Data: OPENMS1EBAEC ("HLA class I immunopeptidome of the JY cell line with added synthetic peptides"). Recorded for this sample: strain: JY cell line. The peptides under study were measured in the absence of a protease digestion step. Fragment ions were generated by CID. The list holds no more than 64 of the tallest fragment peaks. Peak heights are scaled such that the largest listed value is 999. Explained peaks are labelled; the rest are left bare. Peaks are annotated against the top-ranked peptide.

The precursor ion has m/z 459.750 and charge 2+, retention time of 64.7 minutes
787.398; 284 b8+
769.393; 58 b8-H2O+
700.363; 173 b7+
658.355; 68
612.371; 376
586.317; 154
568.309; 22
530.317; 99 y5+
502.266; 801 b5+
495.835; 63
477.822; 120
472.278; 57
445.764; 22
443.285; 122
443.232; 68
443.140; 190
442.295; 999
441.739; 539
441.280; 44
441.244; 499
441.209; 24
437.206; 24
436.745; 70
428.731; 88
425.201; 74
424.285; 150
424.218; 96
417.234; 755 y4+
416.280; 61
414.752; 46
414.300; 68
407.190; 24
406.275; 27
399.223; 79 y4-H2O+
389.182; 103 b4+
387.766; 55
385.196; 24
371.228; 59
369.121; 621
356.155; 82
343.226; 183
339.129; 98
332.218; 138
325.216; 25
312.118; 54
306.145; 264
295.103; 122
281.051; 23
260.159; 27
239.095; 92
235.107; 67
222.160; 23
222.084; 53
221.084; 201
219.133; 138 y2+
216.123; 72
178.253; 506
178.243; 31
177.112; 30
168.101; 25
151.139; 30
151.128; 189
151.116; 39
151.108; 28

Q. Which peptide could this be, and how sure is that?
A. APGYLPTSL (confidence 95%)

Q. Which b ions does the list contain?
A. b4, b5, b7 and b8.

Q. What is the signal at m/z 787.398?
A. Ion b8+ is the peak at m/z 787.398: the first 8 residues (APGYLPTS), charge 1+.

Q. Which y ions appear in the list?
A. y2, y4 and y5.